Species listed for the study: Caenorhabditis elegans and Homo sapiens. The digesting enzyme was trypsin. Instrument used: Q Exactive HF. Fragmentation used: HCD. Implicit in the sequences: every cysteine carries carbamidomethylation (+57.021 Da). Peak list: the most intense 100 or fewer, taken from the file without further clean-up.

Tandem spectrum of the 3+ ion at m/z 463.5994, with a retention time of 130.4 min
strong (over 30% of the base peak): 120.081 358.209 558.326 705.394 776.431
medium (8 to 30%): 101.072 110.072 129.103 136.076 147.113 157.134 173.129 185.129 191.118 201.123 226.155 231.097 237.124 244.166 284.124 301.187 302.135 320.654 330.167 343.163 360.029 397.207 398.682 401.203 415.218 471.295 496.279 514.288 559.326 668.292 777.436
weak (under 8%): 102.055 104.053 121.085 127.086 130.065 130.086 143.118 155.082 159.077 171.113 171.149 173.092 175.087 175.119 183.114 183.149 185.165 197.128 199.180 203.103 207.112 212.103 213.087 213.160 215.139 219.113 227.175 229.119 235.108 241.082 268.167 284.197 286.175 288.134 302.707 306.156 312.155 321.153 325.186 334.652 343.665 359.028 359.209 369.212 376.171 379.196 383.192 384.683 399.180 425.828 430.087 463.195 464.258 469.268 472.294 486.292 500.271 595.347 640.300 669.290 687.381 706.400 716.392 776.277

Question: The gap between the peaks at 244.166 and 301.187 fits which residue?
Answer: The peaks are 57.021 apart, matching glycine (G) with residue mass 57.021.

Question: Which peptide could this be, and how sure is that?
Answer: LATEVVAFSLGGPK [high]

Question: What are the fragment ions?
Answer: 102.06 [immonium E], 120.08 [immonium F], 121.09 [immonium F M+1], 127.09 [internal-GP-CO], 129.10 [y1-H2O], 130.09 [y1-NH3], 143.12 [internal-VA-CO], 147.11 [y1], 155.08 [internal-GP], 157.13 [a2], 171.11 [internal-VA], 173.09 [internal-AT], 173.13 [internal-SL-CO], 183.11 [internal-SL-H2O], 185.13 [b2], 191.12 [internal-AF-CO], 201.12 [internal-SL], 203.10 [internal-TE-CO], 207.11 [internal-FS-CO], 212.10 [internal-GGP], 213.09 [internal-TE-H2O], 219.11 [internal-AF], 226.16 [y2-H2O], 229.12 [internal-EV], 231.10 [internal-TE], 235.11 [internal-FS], 244.17 [y2], 268.17 [b3-H2O], 284.12 [internal-ATE-H2O], 286.18 [b3], 301.19 [y3], 302.14 [internal-ATE], 312.16 [internal-TEV-H2O], 325.19 [internal-LGGP], 330.17 [internal-TEV], 358.21 [y4], 359.21 [y4 M+1], 397.21 [b4-H2O], 401.20 [internal-ATEV], 415.22 [b4], 471.30 [y5], 472.29 [y5 M+1], 486.29 [a5], 496.28 [b5-H2O], 514.29 [b5], 558.33 [y6], 559.33 [y6 M+1], 595.35 [b6-H2O], 687.38 [y7-H2O], 705.39 [y7], 706.40 [y7 M+1], 776.43 [y8], 777.44 [y8 M+1]

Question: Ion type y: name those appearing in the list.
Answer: y1, y2, y3, y4, y5, y6, y7 and y8.

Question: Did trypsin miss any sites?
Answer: No site was missed.

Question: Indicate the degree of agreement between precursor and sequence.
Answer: The mass error is +3.8 ppm, as the calculated m/z is 463.5976.